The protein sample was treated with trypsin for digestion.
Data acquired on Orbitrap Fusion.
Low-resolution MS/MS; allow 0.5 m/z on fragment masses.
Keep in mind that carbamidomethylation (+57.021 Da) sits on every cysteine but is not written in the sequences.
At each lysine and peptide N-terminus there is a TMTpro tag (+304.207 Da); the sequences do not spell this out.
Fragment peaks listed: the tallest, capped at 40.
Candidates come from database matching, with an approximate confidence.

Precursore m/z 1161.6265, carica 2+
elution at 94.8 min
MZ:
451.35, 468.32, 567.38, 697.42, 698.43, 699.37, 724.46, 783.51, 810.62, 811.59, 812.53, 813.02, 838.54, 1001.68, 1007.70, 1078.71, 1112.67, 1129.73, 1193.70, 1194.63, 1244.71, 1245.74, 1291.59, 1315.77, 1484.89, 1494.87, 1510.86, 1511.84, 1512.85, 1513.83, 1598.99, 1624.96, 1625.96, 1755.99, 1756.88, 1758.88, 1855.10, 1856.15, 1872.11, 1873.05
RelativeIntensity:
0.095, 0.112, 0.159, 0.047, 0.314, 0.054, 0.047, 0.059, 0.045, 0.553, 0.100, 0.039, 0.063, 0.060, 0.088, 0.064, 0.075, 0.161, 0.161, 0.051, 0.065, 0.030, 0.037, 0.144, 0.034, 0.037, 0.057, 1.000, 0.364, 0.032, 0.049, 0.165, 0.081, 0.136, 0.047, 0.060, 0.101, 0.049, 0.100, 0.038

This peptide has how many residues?
It has 14 residues.

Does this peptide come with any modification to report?
No reportable modification.

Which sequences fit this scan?
YVMLPVADQYNCIK, probability 99%

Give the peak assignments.
1511.84 is y10 | 811.59 is b4 | 1512.85 is y10 iso1 | 698.43 is b3 | 1624.96 is y11 | 1193.70 is b8 | 1129.73 is y6 | 567.38 is b2 | 1315.77 is y8 | 1755.99 is y12 | 468.32 is b1 | 1855.10 is y13 | 812.53 is b4 iso1 | 1872.11 is b13 | 451.35 is y1 | 1007.70 is b6 | 1625.96 is y11 iso1 | 1112.67 is y6-NH3 | 1244.71 is y7 | 1078.71 is b7 | 838.54 is y4 | 1001.68 is y5 | 1758.88 is b12 | 783.51 is a4 | 699.37 is b3 iso1 | 1194.63 is b8 iso1 | 1856.15 is y13 iso1 | 1598.99 is b11 | 724.46 is y3 | 1756.88 is y12 iso1 | 813.02 is y11 2+ | 1873.05 is b13 iso1 | 1494.87 is y10-NH3 | 1484.89 is b10 | 1245.74 is y7 iso1

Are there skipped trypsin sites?
No missed sites.

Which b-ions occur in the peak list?
b1, b2, b3, b4, b6, b7, b8, b10, b11, b12 and b13.

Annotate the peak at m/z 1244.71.
m/z 1244.71 is labelled y7, which refers to the last 7 residues (DQYNCIK), charge 1+.